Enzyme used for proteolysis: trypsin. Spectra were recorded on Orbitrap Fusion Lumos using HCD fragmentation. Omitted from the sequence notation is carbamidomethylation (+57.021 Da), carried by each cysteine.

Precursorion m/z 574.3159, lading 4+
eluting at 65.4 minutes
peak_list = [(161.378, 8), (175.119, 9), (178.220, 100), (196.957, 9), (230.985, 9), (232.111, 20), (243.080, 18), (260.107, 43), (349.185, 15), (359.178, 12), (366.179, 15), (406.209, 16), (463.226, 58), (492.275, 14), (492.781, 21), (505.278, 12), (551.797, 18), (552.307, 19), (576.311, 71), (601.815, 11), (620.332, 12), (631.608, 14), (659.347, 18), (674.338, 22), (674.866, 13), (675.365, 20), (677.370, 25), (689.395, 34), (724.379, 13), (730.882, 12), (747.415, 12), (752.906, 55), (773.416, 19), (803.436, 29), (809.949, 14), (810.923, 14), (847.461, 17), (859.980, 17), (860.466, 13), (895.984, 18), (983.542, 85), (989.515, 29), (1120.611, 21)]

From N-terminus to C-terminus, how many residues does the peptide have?
The peptide is 19 residues long.

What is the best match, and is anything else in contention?
K[+114.0429]YVATLGVEVHPLVFHTNR (very high, 99%)

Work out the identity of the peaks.
175.12 [y_1]; 366.18 [int EVH]; 406.21 [b_2]; 492.28 [y_8²⁺]; 505.28 [b_3]; 551.80 [y_9-H2O²⁺]; 576.31 [b_4]; 601.82 [y_10-NH3²⁺]; 659.35 [b_5-H2O]; 674.34 [y_5]; 674.87 [y_11²⁺]; 675.37 [y_11²⁺ M+1]; 677.37 [b_5]; 752.91 [y_13²⁺]; 773.42 [y_6]; 847.46 [b_7]; 859.98 [y_15²⁺]; 983.54 [y_8]; 1120.61 [y_9]

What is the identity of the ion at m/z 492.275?
Ion y_8²⁺ is the peak at m/z 492.275: the last 8 residues (PLVFHTNR), charge 2+.

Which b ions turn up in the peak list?
b2, b3, b4, b5 and b7.